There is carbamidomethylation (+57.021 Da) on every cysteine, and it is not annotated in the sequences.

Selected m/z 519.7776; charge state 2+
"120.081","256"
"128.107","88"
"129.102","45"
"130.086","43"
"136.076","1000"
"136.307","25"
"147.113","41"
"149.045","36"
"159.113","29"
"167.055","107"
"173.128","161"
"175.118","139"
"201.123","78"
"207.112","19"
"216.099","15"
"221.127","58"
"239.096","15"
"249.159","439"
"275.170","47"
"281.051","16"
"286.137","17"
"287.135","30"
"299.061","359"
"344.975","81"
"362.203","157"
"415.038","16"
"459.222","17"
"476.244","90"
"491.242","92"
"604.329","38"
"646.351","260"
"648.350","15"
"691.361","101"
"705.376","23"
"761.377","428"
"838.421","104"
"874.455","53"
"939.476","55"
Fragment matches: {"y1": 147.11, "y3": 275.17, "y4": 362.20, "y5": 491.24, "y6": 604.33, "y7": 691.36, "y8": 838.42, "y9": 939.48, "b2": 201.12, "y1-18": 129.10, "y1-17": 130.09, "a2": 173.13, "internal-SGA": 216.10, "immonium F": 120.08}
Candidate: VTFSIESGAK
Conf.: 99%
Chemical formula: C46H75N11O16; Calculated mass: 1037.5393 Da; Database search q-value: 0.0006; Protein's organism: Escherichia coli; Observed mass: 1037.541 Da

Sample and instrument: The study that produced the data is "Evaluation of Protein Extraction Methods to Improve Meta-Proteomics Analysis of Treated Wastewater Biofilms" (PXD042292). Protein digestion was performed with trypsin. The peptides were measured on Q Exactive HF.